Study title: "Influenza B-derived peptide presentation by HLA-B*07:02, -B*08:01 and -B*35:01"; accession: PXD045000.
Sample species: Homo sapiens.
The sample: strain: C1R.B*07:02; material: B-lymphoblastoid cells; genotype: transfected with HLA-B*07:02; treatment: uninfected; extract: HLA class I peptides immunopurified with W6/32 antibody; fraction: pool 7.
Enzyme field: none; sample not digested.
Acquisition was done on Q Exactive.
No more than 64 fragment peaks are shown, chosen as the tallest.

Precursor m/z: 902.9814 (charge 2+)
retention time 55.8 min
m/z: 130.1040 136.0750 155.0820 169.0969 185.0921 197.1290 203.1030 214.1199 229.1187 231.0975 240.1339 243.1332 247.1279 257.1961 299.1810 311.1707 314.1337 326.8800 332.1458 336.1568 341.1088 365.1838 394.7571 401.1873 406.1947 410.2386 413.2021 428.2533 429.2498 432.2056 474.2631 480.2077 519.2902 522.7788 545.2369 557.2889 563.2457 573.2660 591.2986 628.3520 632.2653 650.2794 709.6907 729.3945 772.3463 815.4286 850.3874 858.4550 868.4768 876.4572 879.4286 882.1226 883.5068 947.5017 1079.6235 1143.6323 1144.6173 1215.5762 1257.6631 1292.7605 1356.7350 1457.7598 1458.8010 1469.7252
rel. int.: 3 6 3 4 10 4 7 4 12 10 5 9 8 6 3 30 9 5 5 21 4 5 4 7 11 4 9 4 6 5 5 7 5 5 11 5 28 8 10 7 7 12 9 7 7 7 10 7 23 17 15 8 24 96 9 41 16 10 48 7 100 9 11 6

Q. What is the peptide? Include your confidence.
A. {"KPGM(ox)VVTFAPVNVTTEV": 0.99}

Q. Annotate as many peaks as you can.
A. 155.0820 int PG | 169.0969 int AP | 185.0921 int TT-H2O | 197.1290 int PV | 203.1030 int TT | 214.1199 int VN | 229.1187 y2-H2O | 231.0975 int TE | 247.1279 y2 | 311.1707 int PVN | 314.1337 int TTE-H2O | 332.1458 int TTE | 401.1873 int PGM(ox)V | 410.2386 int PVNV | 522.7788 b10(2+) | 628.3520 b6 | 729.3945 b7 | 858.4550 y8 | 876.4572 b8 | 883.5068 b9-CH4SO | 947.5017 b9 | 1079.6235 b11-CH4SO | 1143.6323 b11 | 1257.6631 b12 | 1356.7350 b13 | 1457.7598 b14

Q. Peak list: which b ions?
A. b6, b7, b8, b9, b10, b11, b12, b13 and b14.

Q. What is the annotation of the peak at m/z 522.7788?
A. It is b10(2+) at m/z 522.7788: the first 10 residues (KPGMVVTFAP), charge 2+.

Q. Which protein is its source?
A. Elongation factor 1-alpha 1 (EEF1A1, P68104), residues 273 to 289 (shared; other genes: 1).